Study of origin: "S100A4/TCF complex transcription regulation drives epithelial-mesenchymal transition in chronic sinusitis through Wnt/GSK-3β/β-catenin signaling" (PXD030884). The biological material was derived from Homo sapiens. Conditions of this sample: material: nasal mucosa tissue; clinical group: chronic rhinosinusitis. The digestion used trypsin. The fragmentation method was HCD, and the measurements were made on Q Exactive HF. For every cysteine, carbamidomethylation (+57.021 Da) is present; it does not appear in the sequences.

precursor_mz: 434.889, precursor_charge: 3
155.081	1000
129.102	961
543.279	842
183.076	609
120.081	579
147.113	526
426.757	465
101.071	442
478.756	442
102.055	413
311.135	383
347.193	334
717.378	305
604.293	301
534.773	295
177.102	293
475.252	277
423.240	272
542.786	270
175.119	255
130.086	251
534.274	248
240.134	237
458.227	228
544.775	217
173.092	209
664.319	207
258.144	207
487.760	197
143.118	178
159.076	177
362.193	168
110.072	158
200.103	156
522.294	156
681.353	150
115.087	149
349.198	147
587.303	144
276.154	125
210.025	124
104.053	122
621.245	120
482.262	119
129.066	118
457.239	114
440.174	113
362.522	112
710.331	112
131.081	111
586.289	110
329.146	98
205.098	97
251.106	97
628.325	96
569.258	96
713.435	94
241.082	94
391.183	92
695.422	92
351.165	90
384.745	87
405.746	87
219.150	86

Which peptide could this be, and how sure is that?
EAQEKLEQAEK
Assignment confidence: 0.99
Other possibilities: none close

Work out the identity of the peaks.
101.071 imm. Q | 102.055 a1 | 129.102 y1-18 | 130.086 y1-17 | 147.113 y1 | 173.092 a2 | 183.076 b2-18 | 200.103 internal AQ | 258.144 y2-18 | 276.154 y2 | 311.135 b3-18 | 329.146 b3 | 347.193 y3 | 423.240 y7^2 | 440.174 b4-18 | 457.239 y4-18 | 458.227 y4-17 | 475.252 y4 | 478.756 y8-18^2 | 487.760 y8^2 | 542.786 y9-18^2 | 543.279 y9-17^2 | 569.258 b5-17 | 586.289 b5 | 587.303 y10^2 | 604.293 y5 | 681.353 b6-18 | 717.378 y6

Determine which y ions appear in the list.
y1, y2, y3, y4, y5, y6, y7, y8 and y10.

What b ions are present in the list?
b3 and b5.

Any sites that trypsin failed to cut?
Missed after K5; count 1.